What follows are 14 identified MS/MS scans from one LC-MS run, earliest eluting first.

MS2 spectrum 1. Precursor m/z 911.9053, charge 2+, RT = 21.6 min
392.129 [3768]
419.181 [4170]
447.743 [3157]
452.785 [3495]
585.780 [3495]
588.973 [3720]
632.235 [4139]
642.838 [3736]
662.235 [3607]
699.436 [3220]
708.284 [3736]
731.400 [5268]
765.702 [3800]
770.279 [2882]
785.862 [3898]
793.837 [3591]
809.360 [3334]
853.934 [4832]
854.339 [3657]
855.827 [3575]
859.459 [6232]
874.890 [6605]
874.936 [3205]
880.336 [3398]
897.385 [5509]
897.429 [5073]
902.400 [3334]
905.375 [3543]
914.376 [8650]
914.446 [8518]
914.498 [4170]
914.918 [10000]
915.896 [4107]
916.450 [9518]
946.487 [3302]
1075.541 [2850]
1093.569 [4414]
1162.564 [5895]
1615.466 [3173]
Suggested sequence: SNNTDESESQTAGEVVR
How sure: very likely
Bond coverage: 5 of 16
Neutral mass: 1821.796 Da
Order taken from the database: S1-E6, T11-R17
Fragment assignments: 859.46 y8, 1162.56 y11, 731.40 y7, 946.49 y9, 1075.54 y10

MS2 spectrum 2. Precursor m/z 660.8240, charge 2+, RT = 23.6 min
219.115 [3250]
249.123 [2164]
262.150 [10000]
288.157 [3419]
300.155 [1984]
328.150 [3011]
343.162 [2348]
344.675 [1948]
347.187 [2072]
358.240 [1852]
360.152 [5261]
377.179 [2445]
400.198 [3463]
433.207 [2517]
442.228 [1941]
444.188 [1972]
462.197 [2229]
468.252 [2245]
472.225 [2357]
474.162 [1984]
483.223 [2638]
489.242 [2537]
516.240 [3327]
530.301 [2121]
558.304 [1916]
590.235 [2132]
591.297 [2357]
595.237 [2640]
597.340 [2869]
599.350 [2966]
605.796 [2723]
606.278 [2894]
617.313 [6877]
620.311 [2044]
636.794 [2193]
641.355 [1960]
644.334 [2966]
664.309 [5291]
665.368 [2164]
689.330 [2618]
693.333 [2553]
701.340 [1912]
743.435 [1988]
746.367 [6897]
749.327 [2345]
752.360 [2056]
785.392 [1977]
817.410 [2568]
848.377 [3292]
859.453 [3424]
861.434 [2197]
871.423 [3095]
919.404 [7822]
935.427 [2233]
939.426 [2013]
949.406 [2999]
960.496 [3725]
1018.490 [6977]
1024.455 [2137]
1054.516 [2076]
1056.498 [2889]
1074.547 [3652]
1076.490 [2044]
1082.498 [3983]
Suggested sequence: M[+15.9949]VNTLGVENEAK
How sure: very likely
Bond coverage: 5 of 11
Neutral mass: 1319.633 Da
Order taken from the database: M1-V2, G6-N9, E10-K12
Fragment assignments: 746.37 y7, 960.50 y9, 1074.55 y10, 859.45 y8, 219.12 a2, 462.20 b4, 347.19 y3, 444.19 b4-H2O

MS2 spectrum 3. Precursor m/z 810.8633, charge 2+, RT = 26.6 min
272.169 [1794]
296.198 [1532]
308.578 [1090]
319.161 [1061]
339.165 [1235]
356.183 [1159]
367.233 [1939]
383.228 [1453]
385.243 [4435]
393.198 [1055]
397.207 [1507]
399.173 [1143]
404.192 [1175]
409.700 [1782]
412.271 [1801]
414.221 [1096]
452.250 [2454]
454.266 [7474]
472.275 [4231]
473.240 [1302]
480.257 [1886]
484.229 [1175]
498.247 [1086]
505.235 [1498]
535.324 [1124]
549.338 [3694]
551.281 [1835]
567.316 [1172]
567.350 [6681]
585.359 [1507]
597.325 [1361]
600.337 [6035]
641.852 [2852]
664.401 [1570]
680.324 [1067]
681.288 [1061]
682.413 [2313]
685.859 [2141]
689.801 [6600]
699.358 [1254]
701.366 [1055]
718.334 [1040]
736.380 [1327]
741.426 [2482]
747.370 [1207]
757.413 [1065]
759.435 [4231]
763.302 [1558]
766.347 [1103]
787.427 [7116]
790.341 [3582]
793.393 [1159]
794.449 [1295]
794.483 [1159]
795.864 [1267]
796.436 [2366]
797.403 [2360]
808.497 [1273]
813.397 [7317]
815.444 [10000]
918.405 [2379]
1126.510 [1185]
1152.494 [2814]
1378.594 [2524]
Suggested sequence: ELPESFQGNNESNR
How sure: very likely
Bond coverage: 5 of 13
Neutral mass: 1619.712 Da
Order taken from the database: E1-L2, P3-E4, S5-F6, G8-N10, E11-R14
Fragment assignments: 689.80 y12++, 790.34 y7, 1152.49 y10, 1378.59 y12, 918.41 y8, 505.24 y4, 681.29 y12-NH3++

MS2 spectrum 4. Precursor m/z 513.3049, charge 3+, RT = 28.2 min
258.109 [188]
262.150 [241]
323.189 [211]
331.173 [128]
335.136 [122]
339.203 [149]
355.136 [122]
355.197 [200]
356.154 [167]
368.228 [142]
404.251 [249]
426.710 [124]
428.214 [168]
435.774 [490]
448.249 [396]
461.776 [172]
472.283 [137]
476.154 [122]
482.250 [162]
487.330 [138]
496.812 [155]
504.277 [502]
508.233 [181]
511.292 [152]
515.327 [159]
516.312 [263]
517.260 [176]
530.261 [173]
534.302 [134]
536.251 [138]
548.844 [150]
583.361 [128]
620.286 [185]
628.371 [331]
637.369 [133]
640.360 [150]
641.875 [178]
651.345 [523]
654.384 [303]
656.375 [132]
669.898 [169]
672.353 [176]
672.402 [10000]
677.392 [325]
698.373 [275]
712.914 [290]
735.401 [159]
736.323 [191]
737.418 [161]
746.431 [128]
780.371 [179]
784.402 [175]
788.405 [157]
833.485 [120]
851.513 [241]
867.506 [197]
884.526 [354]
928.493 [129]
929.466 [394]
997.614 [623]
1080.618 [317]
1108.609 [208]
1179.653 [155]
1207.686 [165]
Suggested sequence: IAAGEVIQRPVSAVK
How sure: very likely
Bond coverage: 7 of 14
Neutral mass: 1536.893 Da
Order taken from the database: G4-E5, Q8-V11, S12-K15
Fragment assignments: 997.61 y9, 884.53 y8, 677.39 y13++, 654.38 b7, 712.91 y14++, 404.25 y4, 867.51 y8-NH3, 641.88 y12++, 548.84 y10++

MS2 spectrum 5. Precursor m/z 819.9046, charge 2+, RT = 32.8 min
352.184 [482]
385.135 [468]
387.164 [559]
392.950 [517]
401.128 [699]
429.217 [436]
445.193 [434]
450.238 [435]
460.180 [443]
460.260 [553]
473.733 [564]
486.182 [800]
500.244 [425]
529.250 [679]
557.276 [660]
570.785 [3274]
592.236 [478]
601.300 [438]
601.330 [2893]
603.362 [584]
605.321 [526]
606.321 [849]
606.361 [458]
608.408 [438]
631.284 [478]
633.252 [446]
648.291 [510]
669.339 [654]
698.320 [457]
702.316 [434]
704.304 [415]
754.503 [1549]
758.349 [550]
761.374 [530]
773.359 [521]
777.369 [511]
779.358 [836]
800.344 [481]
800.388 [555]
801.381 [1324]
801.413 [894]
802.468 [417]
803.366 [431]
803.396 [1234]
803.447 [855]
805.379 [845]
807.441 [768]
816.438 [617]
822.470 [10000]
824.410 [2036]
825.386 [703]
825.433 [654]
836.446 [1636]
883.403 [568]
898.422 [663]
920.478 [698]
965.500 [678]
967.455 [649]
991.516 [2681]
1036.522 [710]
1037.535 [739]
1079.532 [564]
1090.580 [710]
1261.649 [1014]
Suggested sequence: TEFGNVASQVQTTTR
How sure: very likely
Bond coverage: 5 of 14
Neutral mass: 1637.795 Da
Order taken from the database: T1-F3, G4-N5, S8-V10, Q11-R15
Fragment assignments: 991.52 y9, 1261.65 y12, 606.32 y5, 1090.58 y10, 920.48 y8, 648.29 b6, 702.32 b7-NH3

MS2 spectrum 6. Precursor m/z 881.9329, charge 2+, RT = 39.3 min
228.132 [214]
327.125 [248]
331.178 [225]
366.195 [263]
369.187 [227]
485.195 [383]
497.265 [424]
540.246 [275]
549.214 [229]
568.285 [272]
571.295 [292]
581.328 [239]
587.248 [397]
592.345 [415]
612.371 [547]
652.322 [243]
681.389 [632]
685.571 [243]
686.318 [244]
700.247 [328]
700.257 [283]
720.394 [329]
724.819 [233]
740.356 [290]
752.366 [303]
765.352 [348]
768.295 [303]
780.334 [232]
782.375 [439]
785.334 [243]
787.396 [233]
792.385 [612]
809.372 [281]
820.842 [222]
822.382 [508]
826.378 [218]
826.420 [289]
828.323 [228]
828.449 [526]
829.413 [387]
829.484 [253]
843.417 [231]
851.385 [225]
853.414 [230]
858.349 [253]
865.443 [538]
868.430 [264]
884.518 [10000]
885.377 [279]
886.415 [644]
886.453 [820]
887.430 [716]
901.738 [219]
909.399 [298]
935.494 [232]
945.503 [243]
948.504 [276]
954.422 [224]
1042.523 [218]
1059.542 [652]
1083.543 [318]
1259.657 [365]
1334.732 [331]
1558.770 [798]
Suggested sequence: EGAVM[+15.9949]TVNGEFPGPTIK
How sure: very likely
Bond coverage: 4 of 16
Neutral mass: 1761.851 Da
Order taken from the database: E1-M5, T6-V7, G9-F11, P12-K17
Fragment assignments: 1558.77 y15-H2O, 1059.54 y10, 612.37 y6, 587.25 b6-H2O, 1259.66 y12, 571.30 y11-NH3++, 686.32 b7-H2O, 945.50 y9, 1042.52 y10-NH3

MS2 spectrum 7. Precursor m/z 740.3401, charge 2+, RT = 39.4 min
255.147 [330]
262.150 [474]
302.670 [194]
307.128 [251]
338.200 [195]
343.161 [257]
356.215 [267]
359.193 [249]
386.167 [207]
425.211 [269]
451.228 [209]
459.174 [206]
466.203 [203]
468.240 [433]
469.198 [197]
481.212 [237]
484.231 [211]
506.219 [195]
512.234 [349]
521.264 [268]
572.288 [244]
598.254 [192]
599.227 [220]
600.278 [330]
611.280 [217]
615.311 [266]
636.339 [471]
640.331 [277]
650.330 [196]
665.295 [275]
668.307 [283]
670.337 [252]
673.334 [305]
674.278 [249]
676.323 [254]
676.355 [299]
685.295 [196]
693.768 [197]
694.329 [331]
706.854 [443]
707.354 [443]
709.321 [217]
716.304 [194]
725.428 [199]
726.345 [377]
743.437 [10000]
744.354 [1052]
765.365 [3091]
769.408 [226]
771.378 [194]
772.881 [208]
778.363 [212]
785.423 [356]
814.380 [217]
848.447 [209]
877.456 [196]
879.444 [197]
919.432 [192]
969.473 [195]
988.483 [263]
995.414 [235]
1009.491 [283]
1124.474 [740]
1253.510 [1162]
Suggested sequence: ILEEDDPGWYSR
How sure: near certain
Bond coverage: 9 of 11
Neutral mass: 1478.666 Da
Order taken from the database: S11-R12
Fragment assignments: 765.37 y6, 1253.51 y10, 1124.47 y9, 262.15 y2, 600.28 b5, 668.31 y5, 425.21 y3, 356.22 b3, 572.29 a5, 995.41 y8, 611.28 y4, 338.20 b3-H2O

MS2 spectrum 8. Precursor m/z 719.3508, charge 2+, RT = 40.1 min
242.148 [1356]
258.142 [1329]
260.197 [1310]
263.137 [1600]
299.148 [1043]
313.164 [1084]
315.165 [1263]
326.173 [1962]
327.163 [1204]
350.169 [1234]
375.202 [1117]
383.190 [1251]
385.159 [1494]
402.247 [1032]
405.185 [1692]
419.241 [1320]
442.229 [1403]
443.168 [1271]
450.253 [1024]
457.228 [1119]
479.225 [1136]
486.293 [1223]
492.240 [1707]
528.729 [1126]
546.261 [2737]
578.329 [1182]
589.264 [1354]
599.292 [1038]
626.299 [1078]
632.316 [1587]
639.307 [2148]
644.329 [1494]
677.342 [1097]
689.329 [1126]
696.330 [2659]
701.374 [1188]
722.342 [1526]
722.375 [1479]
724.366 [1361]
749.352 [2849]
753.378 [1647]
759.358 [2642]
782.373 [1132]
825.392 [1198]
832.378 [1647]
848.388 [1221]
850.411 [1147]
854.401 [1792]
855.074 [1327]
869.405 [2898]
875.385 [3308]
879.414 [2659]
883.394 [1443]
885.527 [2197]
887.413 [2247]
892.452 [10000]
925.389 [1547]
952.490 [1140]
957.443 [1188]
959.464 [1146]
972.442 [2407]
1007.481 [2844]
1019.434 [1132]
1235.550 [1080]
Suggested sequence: YGPIDPVGFGSNSK
How sure: very likely
Bond coverage: 5 of 13
Neutral mass: 1436.687 Da
Order taken from the database: Y1-I4, P6-V7, G10-K14
Fragment assignments: 892.45 y9, 1007.48 y10, 546.26 b5, 696.33 y7, 639.31 y6, 326.17 internal PID, 492.24 y5, 724.37 b7-H2O, 383.19 internal GPID

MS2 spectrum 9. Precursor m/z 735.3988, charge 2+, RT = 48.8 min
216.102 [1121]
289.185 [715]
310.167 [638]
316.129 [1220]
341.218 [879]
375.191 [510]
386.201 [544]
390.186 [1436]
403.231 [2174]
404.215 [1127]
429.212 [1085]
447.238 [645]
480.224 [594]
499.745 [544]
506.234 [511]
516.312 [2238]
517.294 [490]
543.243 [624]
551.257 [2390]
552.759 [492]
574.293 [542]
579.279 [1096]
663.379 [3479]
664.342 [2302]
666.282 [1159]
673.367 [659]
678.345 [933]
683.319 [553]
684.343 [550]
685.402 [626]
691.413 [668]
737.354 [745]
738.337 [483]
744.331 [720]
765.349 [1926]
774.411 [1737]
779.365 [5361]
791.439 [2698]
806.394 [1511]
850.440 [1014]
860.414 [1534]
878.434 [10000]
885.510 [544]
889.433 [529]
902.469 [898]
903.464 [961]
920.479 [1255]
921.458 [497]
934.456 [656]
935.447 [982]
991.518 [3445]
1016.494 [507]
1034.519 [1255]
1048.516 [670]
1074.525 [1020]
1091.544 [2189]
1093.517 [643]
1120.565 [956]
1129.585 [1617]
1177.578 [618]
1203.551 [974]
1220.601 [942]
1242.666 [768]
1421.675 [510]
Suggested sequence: NLLDETVLVNSPR
How sure: very likely
Bond coverage: 4 of 12
Neutral mass: 1468.783 Da
Order taken from the database: N1-L2, D4-E5, T6-V7, L8-R13
Fragment assignments: 1129.59 y10, 341.22 b3, 1242.67 y11, 685.40 y6, 885.51 y8

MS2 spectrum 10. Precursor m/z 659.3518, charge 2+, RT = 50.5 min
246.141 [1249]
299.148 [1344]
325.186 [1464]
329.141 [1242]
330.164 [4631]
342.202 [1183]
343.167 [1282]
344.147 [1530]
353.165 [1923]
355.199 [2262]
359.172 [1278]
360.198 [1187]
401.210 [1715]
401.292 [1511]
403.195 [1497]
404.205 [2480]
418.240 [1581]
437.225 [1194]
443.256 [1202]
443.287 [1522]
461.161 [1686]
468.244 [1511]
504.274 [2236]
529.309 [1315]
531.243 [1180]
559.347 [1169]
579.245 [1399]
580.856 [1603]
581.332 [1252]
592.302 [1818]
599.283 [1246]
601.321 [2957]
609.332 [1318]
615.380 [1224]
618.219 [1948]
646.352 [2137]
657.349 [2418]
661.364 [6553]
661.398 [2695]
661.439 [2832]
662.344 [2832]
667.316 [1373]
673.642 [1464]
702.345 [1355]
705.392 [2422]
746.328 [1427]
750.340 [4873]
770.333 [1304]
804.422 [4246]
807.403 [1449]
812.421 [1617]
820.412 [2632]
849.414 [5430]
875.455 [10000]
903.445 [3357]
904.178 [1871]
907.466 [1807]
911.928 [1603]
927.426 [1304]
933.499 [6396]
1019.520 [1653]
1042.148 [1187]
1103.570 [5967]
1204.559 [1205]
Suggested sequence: TLDLASALDVGSR
How sure: near certain
Bond coverage: 7 of 12
Neutral mass: 1316.689 Da
Order taken from the database: T1-L2, L8-D9, V10-R13
Fragment assignments: 875.46 y9, 1103.57 y11, 330.16 b3, 804.42 y8, 601.32 b6, 646.35 y6, 401.21 y4-NH3, 418.24 y4, 443.26 b4, 342.20 internal LDL

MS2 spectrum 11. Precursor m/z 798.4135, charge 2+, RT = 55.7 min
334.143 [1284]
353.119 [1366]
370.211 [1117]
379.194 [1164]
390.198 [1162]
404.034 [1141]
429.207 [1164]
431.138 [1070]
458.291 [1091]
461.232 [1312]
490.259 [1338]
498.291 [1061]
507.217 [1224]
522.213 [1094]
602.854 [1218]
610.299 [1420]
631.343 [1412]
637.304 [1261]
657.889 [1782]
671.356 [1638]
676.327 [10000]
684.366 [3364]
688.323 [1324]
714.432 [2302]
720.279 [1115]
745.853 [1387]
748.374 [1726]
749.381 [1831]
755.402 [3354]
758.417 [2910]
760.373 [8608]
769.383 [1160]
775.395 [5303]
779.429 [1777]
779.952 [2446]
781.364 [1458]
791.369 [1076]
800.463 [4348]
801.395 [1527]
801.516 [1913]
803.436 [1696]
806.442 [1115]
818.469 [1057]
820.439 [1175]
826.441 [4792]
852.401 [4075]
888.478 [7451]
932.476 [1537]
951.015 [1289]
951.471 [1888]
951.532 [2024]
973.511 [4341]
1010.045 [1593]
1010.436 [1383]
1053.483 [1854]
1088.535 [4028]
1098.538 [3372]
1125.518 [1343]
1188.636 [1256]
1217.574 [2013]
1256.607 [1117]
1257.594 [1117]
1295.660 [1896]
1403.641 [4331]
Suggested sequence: ITSPVFVAGEC[+57.0215]FLR
How sure: very likely
Bond coverage: 4 of 13
Neutral mass: 1594.812 Da
Order taken from the database: I1-V5, G9-R14
Fragment assignments: 852.40 y7, 1098.54 y9, 951.47 y8, 781.36 y6, 498.29 b5

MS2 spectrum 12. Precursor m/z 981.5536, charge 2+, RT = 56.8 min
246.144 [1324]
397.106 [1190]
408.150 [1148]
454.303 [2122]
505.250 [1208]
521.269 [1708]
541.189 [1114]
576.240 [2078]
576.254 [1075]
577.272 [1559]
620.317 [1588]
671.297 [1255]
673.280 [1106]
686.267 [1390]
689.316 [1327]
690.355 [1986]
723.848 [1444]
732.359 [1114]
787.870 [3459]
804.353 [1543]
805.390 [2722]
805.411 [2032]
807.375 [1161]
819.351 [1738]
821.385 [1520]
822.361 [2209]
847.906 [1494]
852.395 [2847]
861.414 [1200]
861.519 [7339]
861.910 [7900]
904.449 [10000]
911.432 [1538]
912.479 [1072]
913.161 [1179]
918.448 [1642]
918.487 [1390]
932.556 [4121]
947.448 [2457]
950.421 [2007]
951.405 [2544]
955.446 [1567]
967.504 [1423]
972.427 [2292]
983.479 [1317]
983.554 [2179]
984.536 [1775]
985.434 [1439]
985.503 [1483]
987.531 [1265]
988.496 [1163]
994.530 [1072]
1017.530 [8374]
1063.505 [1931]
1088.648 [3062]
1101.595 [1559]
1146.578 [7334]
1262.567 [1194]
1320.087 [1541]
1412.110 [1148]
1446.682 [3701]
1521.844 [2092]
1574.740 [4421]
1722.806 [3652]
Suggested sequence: VELVGTQFGVAPPNVPLPK
How sure: very likely
Bond coverage: 5 of 18
Neutral mass: 1961.093 Da
Order taken from the database: V1-V4, G5-F8, G9-V10, P12-V15, P16-K19
Fragment assignments: 861.52 y8, 932.56 y9, 1088.65 y11, 454.30 y4, 1521.84 y15, 1101.60 b11

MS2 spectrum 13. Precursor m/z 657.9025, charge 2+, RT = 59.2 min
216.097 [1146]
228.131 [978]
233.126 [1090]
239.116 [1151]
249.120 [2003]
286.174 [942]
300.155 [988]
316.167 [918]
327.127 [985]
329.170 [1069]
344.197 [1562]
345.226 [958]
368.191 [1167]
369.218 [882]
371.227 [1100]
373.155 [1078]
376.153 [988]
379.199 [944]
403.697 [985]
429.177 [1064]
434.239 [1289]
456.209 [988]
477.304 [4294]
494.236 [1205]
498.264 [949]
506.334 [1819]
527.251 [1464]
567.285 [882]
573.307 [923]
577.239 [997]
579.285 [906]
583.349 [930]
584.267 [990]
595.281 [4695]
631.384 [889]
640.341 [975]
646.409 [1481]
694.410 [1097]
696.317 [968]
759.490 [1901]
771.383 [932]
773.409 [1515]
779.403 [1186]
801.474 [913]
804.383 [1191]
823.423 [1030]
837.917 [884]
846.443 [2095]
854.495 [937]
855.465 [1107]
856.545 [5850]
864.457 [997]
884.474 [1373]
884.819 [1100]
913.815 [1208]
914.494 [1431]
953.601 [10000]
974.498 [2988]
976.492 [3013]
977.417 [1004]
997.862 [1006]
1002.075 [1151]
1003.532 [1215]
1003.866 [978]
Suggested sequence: FTIPPLVVSTLK
How sure: very likely
Bond coverage: 5 of 11
Neutral mass: 1313.790 Da
Order taken from the database: F1-T2, V7-K12
Fragment assignments: 953.60 y9, 856.55 y8, 477.30 y9++, 249.12 b2, 759.49 y7, 506.33 internal PPLVV, 344.20 b3-H2O, 646.41 y6, 286.17 internal VVS

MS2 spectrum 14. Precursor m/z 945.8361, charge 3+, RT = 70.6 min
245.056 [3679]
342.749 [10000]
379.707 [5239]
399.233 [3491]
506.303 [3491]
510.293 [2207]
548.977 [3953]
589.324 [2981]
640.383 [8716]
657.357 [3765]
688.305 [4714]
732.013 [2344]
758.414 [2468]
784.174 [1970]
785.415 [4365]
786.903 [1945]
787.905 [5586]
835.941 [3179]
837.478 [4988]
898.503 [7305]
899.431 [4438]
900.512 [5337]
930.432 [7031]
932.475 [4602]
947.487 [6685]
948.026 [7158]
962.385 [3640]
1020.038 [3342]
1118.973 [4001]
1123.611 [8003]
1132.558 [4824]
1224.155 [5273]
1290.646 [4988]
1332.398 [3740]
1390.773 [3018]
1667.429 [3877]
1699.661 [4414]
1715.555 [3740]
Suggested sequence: APIDLFQLPGAPVAQSVDTFQPSIAPR
How sure: very likely
Bond coverage: 7 of 26
Neutral mass: 2834.486 Da
Order taken from the database: A1-L5, P9-A11, P12-A14, Q15-Q21, P22-R27
Fragment assignments: 640.38 y6, 1123.61 b11, 898.50 b8, 785.42 b7, 657.36 b6, 1390.77 b14, 510.29 b5

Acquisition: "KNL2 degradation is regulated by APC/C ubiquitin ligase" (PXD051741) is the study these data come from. Organism: Arabidopsis thaliana. Sample details: extract: IgG bead affinity purification, in-gel tryptic digest. The digesting enzyme was trypsin. Acquisition instrument: maXis.